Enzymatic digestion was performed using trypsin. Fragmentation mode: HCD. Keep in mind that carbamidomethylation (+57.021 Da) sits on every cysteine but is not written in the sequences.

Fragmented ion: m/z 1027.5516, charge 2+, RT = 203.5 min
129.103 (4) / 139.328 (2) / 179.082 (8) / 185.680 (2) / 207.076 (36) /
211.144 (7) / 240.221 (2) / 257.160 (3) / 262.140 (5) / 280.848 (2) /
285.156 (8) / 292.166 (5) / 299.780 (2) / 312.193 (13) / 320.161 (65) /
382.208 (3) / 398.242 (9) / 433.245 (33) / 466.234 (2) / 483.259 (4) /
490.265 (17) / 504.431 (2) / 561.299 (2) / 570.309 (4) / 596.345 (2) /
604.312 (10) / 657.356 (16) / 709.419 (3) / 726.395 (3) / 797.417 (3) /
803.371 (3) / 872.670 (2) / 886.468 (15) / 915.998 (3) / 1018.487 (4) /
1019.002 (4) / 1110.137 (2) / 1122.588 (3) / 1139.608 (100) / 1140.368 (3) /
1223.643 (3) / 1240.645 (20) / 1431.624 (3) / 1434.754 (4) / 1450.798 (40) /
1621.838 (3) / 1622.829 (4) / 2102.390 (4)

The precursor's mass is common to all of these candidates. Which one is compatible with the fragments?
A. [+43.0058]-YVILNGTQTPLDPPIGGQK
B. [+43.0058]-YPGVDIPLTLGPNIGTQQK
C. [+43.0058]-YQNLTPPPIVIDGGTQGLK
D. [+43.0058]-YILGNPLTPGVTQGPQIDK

D, that is, [+43.0058]-YILGNPLTPGVTQGPQIDK. Matched b and y ions per candidate: 1 for A, 2 for B, 1 for C and 13 for D.

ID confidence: 99%
Marked peaks:
262.140,y2
657.356,y6
886.468,y8
1139.608,y11
570.309,y11²⁺
1240.645,y12
1450.798,y14
1621.838,y16
207.076,b1
320.161,b2
433.245,b3
490.265,b4
604.312,b5
129.103,y1-H2O
1122.588,y11-NH3
561.299,y11-H2O²⁺
1223.643,y12-NH3
915.998,y18-NH3²⁺
797.417,b7-NH3
179.082,a1
292.166,a2
211.144,int(PL)
285.156,int(LGN)
312.193,int(PLT)
382.208,int(LGNP)
398.242,int(ILGN)
483.259,int(PGVTQ)
1622.829,y16+i